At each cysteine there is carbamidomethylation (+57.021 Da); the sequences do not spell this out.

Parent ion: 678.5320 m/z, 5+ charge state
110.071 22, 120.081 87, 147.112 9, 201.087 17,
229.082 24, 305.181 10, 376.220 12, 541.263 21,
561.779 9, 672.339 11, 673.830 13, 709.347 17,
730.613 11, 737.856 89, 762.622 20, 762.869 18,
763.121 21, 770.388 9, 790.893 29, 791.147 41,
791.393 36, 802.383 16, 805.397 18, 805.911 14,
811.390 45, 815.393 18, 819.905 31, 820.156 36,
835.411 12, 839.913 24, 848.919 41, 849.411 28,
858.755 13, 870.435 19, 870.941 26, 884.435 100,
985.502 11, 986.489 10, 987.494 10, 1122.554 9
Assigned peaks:
  147.112 y1
  305.181 y3
  376.220 y4
  815.393 y7
  985.502 y9
  1122.554 y10
  561.779 y10++
  673.830 y12++
  709.347 y13++
  737.856 y14++
  811.390 y15++
  541.263 y15+++
  229.082 b2
  805.397 b14++
  848.919 b15++
  884.435 b16++
  986.489 b18++
  858.755 b24+++
  802.383 y15-H2O++
  839.913 b15-H2O++
  201.087 a2
  110.071 imm H
  120.081 imm F
Suggested sequence: (+42.01)-ADLESQRQVPRSEASAFGASHHVAYFEASAK (prob. 0.90)
PTMs: acetylation on the N-terminus; Elemental formula: C147H222N44O49; Calculated monoisotopic mass: 3387.6232 Da; Error: +0.1 ppm; Explained intensity: 63%; Protein: Ras-related protein R-Ras (RRAS, P10301); Location: 144-174; Organism: Homo sapiens; Residues whose order the peaks leave open: A1-D2, L3-A14, S20-H21, V23-A24, Y25-E27, S29-A30

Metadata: The origin of the sample is Homo sapiens. Digestion protease: trypsin. Precursor fragmentation: HCD.